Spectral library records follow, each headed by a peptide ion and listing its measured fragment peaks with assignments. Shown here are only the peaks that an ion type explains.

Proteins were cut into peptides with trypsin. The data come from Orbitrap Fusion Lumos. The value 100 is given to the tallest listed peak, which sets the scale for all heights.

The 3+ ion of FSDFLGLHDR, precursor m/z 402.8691
110.071 4% imm H
120.081 100% imm F
143.118 2% int. LG-CO
158.093 1% y1-NH3
171.113 2% int. LG
175.071 2% int. SD-CO
175.119 18% y1
203.066 5% int. SD
207.113 6% a2
214.106 3% y3++
217.097 1% b2-H2O
233.165 5% int. FL-CO
235.108 12% b2
251.151 1% int. LH
253.094 2% int. HD
261.159 1% int. FL
263.103 3% int. DF
290.147 3% y2
299.159 3% y5++
308.172 2% int. GLH
332.124 1% b3-H2O
350.135 5% b3
355.701 3% y6++
410.179 3% y3-NH3
423.198 1% int. GLHD
427.205 8% y3
540.289 4% y4
580.284 3% y5-NH3
597.310 36% y5
692.388 1% y6-H2O
693.367 1% y6-NH3
710.393 16% y6
857.460 4% y7
P(correct): 99%

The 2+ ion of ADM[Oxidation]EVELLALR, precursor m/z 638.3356
158.092 6% y1-NH3
175.118 32% y1
187.070 10% b2
270.108 8% b3-CH4SO
288.203 12% y2
334.107 16% b3
359.241 22% y3
376.155 9% int. M[Oxidation]EV
392.111 9% int. DM[Oxidation]E
463.149 13% b4
472.324 20% y4
585.409 31% y5
606.332 9% precursor-CH4SO++
714.451 100% y6
813.520 61% y7
924.553 11% y8-H2O
942.563 52% y8
P(correct): 99%

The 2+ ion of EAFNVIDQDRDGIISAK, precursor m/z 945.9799
173.092 22% a2
183.076 12% b2-H2O
186.123 11% int. NV-CO
201.087 33% b2
201.123 10% y2-NH3
214.120 11% int. NV
218.150 30% y2
262.119 43% int. FN
305.183 64% y3
330.145 9% b3-H2O
348.157 17% b3
361.191 9% int. FNV
418.268 23% y4
444.191 12% b4-H2O
462.199 30% b4
533.274 9% a5
543.261 29% b5-H2O
544.239 9% b5-NH3
561.275 24% b5
588.372 15% y6
609.313 9% y11++
665.850 8% y12++
728.349 8% b13-H2O++
772.401 10% y14++
845.941 15% y15++
859.501 33% y8
936.974 26% precursor-H2O++
974.517 21% y9
1084.586 11% y10-H2O
1085.563 16% y10-NH3
1102.594 43% y10
1200.589 9% y11-NH3
1217.622 82% y11
1303.598 16% b11
1312.688 13% y12-H2O
1330.701 100% y12
1342.597 11% b12-H2O
1360.628 19% b12
1429.766 28% y13
1455.705 13% b13-H2O
1473.700 32% b13
1543.829 28% y14
1558.794 33% a14
1586.802 25% b14
P(correct): 99%

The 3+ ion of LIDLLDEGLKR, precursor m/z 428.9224
175.119 31% y1
199.181 73% a2
227.176 14% b2
292.679 8% y5-H2O++
300.157 6% int. EGL
301.685 6% y5++
303.214 6% y2
342.203 11% b3
358.162 7% int. LDE
359.198 7% y6++
415.741 16% y7++
472.282 7% y8++
473.319 29% y4
529.794 8% y9++
584.352 5% y5-H2O
602.361 49% y5
700.364 6% y6-NH3
717.388 100% y6
830.471 65% y7
943.552 7% y8
1058.581 7% y9
P(correct): 99%

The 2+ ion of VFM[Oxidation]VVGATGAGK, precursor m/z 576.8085
120.081 89% imm F
129.102 100% y1-H2O
130.086 26% y1-NH3
147.113 59% y1
204.135 20% y2
219.150 46% a2
247.145 28% b2
330.182 12% b3-CH4SO
332.195 21% y4
394.182 48% b3
433.243 20% y5
504.282 16% y6
561.304 80% y7
642.362 16% y8-H2O
660.374 79% y8
759.443 73% y9
842.475 32% y10-CH4SO
906.481 27% y10
P(correct): 99%